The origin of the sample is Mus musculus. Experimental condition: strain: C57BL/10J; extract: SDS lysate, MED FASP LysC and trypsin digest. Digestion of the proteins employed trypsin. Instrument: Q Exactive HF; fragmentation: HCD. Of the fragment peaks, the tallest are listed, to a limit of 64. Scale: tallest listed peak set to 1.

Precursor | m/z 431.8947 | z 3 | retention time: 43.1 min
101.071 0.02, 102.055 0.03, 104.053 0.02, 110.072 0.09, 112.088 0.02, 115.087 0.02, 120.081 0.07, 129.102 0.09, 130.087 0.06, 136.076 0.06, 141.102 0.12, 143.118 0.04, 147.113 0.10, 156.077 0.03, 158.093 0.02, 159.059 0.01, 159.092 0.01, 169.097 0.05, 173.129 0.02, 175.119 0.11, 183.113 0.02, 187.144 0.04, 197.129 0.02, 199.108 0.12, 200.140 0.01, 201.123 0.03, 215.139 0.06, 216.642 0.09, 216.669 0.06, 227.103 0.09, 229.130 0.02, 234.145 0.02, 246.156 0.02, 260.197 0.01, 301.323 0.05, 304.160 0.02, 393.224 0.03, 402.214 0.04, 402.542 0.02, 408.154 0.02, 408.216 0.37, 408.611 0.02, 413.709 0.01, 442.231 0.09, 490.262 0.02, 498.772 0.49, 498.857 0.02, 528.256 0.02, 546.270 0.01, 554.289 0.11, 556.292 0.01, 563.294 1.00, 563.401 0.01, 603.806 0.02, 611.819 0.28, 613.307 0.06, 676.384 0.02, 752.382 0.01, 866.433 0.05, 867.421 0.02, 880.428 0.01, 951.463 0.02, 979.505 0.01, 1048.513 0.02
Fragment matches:
175.12 → y1
246.16 → y2
393.22 → y3
556.29 → y4
613.31 → y5
442.23 → y7^2
498.77 → y8^2
563.29 → y9^2
611.82 → y10^2
408.22 → y10^3
169.10 → b2
1048.51 → b9
158.09 → y1-NH3
229.13 → y2-NH3
752.38 → y6-NH3
866.43 → y7-NH3
979.51 → y8-NH3
490.26 → y8-NH3^2
554.29 → y9-H2O^2
141.10 → a2
199.11 → internal PE-CO
227.10 → internal PE
102.06 → imm E
112.09 → imm R-NH3
120.08 → imm F
136.08 → imm Y
Interpretation: APEINRGYFAR
Confidence in the match: near certain, 99%
Formula: C58H88N18O16; Calculated mass: 1292.6626 Da; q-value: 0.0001; Order not fixed by the main ion series: N5-R6